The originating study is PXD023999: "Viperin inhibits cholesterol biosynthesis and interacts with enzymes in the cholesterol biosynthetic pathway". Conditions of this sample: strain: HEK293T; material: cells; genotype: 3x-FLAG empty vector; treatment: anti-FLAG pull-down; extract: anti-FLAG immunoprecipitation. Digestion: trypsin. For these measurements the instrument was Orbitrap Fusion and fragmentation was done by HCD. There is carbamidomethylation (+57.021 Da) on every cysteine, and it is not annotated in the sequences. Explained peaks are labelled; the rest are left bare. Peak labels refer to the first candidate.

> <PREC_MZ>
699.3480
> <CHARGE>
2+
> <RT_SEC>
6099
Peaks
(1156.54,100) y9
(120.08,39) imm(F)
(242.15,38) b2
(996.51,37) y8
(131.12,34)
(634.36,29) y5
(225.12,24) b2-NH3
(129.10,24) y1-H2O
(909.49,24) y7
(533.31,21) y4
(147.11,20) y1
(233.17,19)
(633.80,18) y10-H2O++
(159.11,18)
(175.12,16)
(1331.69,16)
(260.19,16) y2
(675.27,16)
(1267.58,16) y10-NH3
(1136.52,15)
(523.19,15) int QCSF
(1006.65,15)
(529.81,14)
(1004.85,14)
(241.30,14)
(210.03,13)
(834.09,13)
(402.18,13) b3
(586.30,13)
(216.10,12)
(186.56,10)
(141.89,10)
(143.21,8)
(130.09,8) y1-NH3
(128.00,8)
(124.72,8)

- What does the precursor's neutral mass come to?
  Take the m/z, subtract 1.00728, multiply what remains by 2, and you get 1396.681 Da.

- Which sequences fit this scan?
  LQCSFQTSWLK - secure

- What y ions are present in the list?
  y1, y2, y4, y5, y7, y8 and y9.

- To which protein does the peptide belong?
  Zinc finger and BTB domain-containing protein 10 (ZBTB10, Q96DT7), residues 246 to 256.

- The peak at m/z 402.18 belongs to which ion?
  The m/z 402.18 peak is b3, meaning the first 3 residues (LQC), charge 1+.

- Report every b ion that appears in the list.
  b2 and b3.